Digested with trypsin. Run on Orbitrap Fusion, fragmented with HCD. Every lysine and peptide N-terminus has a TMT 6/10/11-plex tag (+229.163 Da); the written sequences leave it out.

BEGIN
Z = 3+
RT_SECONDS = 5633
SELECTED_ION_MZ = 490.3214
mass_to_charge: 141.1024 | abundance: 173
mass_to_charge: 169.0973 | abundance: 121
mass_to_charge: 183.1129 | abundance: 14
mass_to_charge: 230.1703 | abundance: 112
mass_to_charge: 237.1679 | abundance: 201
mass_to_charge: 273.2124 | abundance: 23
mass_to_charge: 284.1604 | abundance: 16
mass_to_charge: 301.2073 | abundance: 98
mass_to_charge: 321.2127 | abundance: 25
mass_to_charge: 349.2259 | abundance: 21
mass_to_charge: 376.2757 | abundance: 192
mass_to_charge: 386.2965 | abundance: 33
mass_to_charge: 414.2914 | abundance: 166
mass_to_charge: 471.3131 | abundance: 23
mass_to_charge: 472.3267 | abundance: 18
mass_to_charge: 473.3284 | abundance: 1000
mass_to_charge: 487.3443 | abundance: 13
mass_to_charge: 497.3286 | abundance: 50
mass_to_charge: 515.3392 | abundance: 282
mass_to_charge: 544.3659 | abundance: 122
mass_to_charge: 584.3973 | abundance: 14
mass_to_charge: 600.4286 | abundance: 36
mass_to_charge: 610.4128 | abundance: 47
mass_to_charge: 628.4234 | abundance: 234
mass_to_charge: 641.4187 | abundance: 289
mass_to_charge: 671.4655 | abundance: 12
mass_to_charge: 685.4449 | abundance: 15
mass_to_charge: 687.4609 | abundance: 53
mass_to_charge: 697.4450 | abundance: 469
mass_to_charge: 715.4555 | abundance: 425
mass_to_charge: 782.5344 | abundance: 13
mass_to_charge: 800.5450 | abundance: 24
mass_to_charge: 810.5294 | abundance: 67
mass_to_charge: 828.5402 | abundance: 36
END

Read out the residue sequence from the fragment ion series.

Taking the precursor at m/z 490.3214 with its charge of 3+, we get a neutral mass of 1467.942 Da.

From a start of water plus a proton (19.018), the y ions read from the C-terminal end:
y1 376.2757: +357.2579 = K(+229.16)
y2 473.3284: +97.0527 = P
y3 544.3659: +71.0375 = A
y4 641.4187: +97.0528 = P
MH+ exceeds the last y ion by 827.53, corresponding to a gap, not read here

b series, read from the N-terminus, beginning at a proton (1.007):
b1 301.2073: +300.2000 = A with the terminal +229.16
b2 414.2914: +113.0841 = L/I
b3 515.3392: +101.0478 = T
b4 628.4234: +113.0842 = L/I
b5 715.4555: +87.0321 = S
b6 828.5402: +113.0847 = L/I

The peptide in the match is AITLSIPAPK, at 1467.943 Da by calculation. Note that the steps do not separate L from I.

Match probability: 99%
Peak identities: y1 at 376.28 | y2 at 473.33 | y2++ at 237.17 | y3 at 544.37 | y4 at 641.42 | y4++ at 321.21 | b1 at 301.21 | b2 at 414.29 | b3 at 515.34 | b4 at 628.42 | b5 at 715.46 | b6 at 828.54 | b3-H2O at 497.33 | b4-H2O at 610.41 | b5-H2O at 697.45 | b6-H2O at 810.53 | a1 at 273.21 | a2 at 386.30 | a3 at 487.34 | a4 at 600.43 | a5 at 687.46 | a6 at 800.55 | internal PA-CO at 141.10 | internal PA at 169.10 | cleaved tag at 230.17